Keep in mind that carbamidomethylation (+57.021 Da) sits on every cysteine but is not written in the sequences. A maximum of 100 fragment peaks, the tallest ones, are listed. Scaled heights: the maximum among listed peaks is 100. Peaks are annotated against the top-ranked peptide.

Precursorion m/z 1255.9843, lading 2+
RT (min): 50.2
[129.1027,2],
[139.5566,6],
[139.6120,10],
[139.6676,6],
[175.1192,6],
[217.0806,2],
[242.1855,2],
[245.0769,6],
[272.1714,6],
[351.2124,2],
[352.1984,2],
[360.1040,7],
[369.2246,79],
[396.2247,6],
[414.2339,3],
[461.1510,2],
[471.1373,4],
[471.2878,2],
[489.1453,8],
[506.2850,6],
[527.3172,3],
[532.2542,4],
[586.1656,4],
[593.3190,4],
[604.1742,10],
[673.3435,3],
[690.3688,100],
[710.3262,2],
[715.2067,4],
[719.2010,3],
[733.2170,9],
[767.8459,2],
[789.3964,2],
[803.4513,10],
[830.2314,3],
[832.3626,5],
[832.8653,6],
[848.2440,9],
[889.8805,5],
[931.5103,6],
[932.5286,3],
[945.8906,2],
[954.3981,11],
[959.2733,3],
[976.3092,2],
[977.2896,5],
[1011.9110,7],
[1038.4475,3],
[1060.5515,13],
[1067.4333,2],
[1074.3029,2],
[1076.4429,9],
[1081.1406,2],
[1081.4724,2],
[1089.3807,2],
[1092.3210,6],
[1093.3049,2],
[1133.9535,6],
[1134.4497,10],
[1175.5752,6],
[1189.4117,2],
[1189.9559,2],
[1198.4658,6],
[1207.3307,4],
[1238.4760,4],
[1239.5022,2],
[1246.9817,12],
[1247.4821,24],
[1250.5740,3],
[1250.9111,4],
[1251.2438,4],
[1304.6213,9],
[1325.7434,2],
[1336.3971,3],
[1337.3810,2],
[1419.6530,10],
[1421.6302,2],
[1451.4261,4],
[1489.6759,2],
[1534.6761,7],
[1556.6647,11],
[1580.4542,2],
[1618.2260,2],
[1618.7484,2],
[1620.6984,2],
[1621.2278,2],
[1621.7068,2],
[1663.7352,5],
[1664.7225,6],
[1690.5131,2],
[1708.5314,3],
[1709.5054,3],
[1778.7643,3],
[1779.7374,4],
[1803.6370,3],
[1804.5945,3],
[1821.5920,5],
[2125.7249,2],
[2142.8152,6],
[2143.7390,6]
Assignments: y6 (690.3688), y3 (369.2246), parent-17^2 (1247.4821), y9 (1060.5515), parent-18^2 (1246.9817), y16^2 (954.3981), y12 (1419.6530), b5 (604.1742), y19^2 isotope (1134.4497), y7 (803.4513), y11 (1304.6213), b7 (848.2440), y18^2 (1076.4429), b6 (733.2170), b4 (489.1453), b3 (360.1040), y13 (1534.6761), y17^2 (1011.9110), b2 (245.0769), y10 (1175.5752), y4 (506.2850), y19^2 (1133.9535), y14^2 isotope (832.8653), y2 (272.1714), y20^2 (1198.4658), y1 (175.1192), y8 (931.5103), b9 (1092.3210), b8 (977.2896), y14^2 (832.3626), b15 (1821.5920), y15^2 (889.8805), y14 (1663.7352), b10 (1207.3307), b5-18 (586.1656), b6-18 (715.2067), y5 (593.3190), b12 (1451.4261), b4-18 (471.1373), b8-18 (959.2733), b11 (1336.3971), y15 (1778.7643), b14 (1708.5314), b7-18 (830.2314), b15-17 (1804.5945), y6-17 (673.3435), a2 (217.0806), y20-17^2 (1189.9559), y3-18 (351.2124), b18-17 (2125.7249), b13 (1580.4542), y12^2 (710.3262), y16-17^2 (945.8906), b9-18 (1074.3029), y18-18^2 (1067.4333), y3-17 (352.1984), b14-18 (1690.5131), a4 (461.1510), y13^2 (767.8459)
Best hit: DEDEDEDEDDEDEQIPSHPPR
Probability: 99%
PTMs: none | Chemical formula: C99H143N27O50 | Theoretical neutral mass: 2509.9477 Da | Backbone bonds with an ion: 20 of 20 | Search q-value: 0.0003 | Peptide ends: one end was not made by the enzyme | Stretches of unproven order: none

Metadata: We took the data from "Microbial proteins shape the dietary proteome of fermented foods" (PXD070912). The sample: material: tempeh; extract: SDS lysate, S-Trap tryptic peptides. Enzyme used for proteolysis: trypsin. Instrument: Orbitrap Exploris 480 (fragmentation by HCD).